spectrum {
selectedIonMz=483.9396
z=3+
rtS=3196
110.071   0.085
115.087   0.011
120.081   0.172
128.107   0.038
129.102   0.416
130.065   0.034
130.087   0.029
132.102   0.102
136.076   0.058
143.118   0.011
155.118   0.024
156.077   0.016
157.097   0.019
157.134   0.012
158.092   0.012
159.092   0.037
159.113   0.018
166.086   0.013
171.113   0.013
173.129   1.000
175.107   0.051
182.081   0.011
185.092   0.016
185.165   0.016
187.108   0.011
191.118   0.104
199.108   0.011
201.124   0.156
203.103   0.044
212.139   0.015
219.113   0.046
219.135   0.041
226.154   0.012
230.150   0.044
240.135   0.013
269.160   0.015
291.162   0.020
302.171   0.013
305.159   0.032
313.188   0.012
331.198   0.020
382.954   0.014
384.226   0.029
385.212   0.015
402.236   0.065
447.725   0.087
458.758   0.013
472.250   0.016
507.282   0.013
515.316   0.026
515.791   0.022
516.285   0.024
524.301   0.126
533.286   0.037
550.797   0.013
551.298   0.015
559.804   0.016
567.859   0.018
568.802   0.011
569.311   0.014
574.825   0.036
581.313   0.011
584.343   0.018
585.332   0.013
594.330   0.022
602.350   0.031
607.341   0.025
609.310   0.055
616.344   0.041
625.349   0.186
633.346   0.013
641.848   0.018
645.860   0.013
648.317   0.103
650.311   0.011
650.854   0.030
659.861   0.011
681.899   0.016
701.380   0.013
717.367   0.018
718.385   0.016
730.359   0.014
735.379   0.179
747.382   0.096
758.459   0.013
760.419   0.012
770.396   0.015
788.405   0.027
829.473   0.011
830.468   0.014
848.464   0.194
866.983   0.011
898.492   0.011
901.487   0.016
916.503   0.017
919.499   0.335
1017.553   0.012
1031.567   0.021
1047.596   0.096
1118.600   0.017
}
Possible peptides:
1) SITTKAISRWSSL 99%
PTMs: none
Elemental formula: C64H108N18O20
Precursor mass error: -1.2 ppm
Matched intensity: 58%
Backbone bonds with an ion: 8 of 12
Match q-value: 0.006
Protein match: T-complex protein 1 subunit gamma (CCT3, P49368)
Residues: 159-171
Taxon: Homo sapiens
Precursor neutral mass: 1448.797 Da
Residues whose order the peaks leave open: S1-I2, S8-S11
Fragment annotation: y1 at 132.102; imm(W) at 159.092; a2 at 173.129; int(TT-CO) at 175.107; int(TT-H2O) at 185.092; b2 at 201.124; int(TT) at 203.103; int(TK-H2O) at 212.139; y2 at 219.135; int(TK) at 230.150; b3 at 302.171; int(TTK-H2O) at 313.188; int(TTK) at 331.198; b4-H2O at 385.212; int(TTKA) at 402.236; y9-NH3 2+ at 515.791; y9 2+ at 524.301; y10 2+ at 574.825; b6-H2O at 584.343; b6 at 602.350; b11-H2O 2+ at 607.341; b11 2+ at 616.344; y11 2+ at 625.349; b12-H2O 2+ at 650.854; b12 2+ at 659.861; y6-H2O at 717.367; y6 at 735.379; y7 at 848.464; y8-H2O at 901.487; y8 at 919.499; y9 at 1047.596

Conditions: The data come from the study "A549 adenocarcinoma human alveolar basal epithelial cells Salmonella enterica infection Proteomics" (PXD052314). The study's record names Escherichia coli and Homo sapiens. A549 cells infected with Salmonella enterica; MAPP proteasome-peptide isolation, proteasome pull-down and whole-cell extract; trypsin digestion for shotgun; label-free LC-MS/MS on Orbitrap Exploris 480. Recorded for this sample: strain: A549; material: cells. The spectra come from peptides that were not subjected to protease digestion. For these measurements the instrument was Orbitrap Exploris 480 and fragmentation was done by HCD.